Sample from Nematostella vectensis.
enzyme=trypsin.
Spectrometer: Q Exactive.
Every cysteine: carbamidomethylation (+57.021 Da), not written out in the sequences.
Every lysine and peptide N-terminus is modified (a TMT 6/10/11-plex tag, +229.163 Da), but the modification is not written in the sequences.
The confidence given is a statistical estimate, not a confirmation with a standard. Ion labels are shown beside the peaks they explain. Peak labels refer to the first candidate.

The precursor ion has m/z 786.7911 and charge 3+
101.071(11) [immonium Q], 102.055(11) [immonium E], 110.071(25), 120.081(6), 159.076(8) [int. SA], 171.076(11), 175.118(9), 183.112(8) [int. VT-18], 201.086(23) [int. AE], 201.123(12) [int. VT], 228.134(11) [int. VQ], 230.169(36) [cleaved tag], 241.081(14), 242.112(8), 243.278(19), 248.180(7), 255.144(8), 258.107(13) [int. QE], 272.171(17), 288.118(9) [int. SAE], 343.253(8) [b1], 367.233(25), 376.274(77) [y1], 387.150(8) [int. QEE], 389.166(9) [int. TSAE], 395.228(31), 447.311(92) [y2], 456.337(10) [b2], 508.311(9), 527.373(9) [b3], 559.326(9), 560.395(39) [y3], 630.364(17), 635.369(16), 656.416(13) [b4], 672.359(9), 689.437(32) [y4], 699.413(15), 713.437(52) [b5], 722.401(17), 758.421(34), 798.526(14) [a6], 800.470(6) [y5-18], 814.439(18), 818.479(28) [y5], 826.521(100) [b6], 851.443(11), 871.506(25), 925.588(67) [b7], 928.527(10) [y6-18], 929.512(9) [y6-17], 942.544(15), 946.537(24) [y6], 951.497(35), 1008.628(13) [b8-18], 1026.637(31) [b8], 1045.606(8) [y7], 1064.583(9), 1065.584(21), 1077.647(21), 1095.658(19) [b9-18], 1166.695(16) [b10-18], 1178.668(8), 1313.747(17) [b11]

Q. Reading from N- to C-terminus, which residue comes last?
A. K (lysine).

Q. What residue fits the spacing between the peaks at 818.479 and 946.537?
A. Between the peaks lies a gap of 128.058, matching glutamine (Q), for which the residue mass is 128.059.

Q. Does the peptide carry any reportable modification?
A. Modifications to report: none.

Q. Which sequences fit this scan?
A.
  LIAEGIVTSAEVQEEIAK 99%